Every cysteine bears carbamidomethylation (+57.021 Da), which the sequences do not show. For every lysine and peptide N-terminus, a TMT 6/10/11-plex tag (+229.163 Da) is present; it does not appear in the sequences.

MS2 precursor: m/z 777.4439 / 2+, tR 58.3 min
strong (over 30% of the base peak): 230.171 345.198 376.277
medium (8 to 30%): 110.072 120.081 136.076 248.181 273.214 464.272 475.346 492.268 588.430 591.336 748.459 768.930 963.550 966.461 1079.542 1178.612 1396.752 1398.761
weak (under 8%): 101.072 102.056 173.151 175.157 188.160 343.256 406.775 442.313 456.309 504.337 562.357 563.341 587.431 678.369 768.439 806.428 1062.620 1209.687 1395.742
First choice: DFVSQCLVK 0.99
Modifications: only the fixed ones; Monoisotopic mass: 1552.8689 Da; Mass error: +2.8 ppm; Backbone bonds with an ion: 8 of 8; Source protein: non-specific serine/threonine protein kinase (LOC100695319, I3JCW2); Protein positions: 263-271; Measured neutral mass: 1552.873 Da
Explained peaks: 101.072 Imm-Q; 120.081 Imm-F; 230.171 tag ion; 345.198 b1; 376.277 y1; 464.272 a2; 475.346 y2; 492.268 b2; 563.341 a3; 588.430 y3; 591.336 b3; 678.369 b4; 748.459 y4; 768.439 precursor-H2O++; 768.930 precursor-NH3++; 806.428 b5; 963.550 y6; 966.461 b6; 1062.620 y7; 1079.542 b7; 1178.612 b8; 1209.687 y8

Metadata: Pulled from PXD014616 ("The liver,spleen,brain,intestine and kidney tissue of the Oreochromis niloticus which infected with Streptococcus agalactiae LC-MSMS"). Species of origin: Oreochromis niloticus niloticus. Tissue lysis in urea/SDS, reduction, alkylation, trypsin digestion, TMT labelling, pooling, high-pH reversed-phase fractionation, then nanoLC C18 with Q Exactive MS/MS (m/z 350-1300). Experimental condition: fraction: 5. Proteolytic enzyme: trypsin. The peptide ions were fragmented by HCD; the mass spectrometer was Q Exactive.